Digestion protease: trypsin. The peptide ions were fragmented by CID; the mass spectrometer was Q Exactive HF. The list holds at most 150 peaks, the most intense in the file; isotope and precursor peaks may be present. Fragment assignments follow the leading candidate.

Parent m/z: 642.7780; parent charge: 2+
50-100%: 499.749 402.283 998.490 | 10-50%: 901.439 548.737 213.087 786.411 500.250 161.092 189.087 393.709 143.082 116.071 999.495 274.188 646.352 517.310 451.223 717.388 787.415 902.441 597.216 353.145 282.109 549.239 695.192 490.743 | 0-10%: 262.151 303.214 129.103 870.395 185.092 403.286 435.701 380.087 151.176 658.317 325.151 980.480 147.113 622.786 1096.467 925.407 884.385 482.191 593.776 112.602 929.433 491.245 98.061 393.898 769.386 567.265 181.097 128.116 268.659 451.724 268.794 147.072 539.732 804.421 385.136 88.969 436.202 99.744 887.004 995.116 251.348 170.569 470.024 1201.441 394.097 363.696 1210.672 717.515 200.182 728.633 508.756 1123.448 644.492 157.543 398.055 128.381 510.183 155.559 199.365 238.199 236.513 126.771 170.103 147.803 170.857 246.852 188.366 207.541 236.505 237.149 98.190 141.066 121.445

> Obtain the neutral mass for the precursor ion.
Using (m/z − 1.00728) × 2, the mass is 1283.541 Da.

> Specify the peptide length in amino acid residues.
11 residues.

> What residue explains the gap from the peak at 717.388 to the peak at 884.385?
The peaks are 166.997 apart, matching serine (S) with phosphorylation with residue mass 166.998.

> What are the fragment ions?
147.113 (y1 +K), 303.214 (y2 +R), 402.283 (y3 +V), 517.310 (y4 +D), 646.352 (y5 +E), 717.388 (y6 +A), 884.385 (y7 +S(ph)), 1096.467 (y9 +PD), 548.737 (y9++), 189.087 (b2 +ST), 129.103 (y1-H2O), 786.411 (y7-H3PO4), 393.709 (y7-H3PO4++), 901.439 (y8-H3PO4), 451.223 (y8-H3PO4++), 998.490 (y9-H3PO4), 499.749 (y9-H3PO4++), 539.732 (y9-H2O++), 161.092 (a2), 185.092 (int(PD-CO)), 213.087 (int(PD)), 380.087 (int(PDS(ph))), 500.250 (int(EDVR)), 695.192 (int(PDS(ph)AED)), 403.286 (y3 13C), 451.724 (y8-H3PO4++ 13C), 549.239 (y9++ 13C), 787.415 (y7-H3PO4 13C), 902.441 (y8-H3PO4 13C), 999.495 (y9-H3PO4 13C)

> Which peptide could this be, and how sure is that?
STPDS(ph)AEDVRK
Estimated confidence: very strong, 99%
Alternative assignments: none

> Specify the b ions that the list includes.
b2.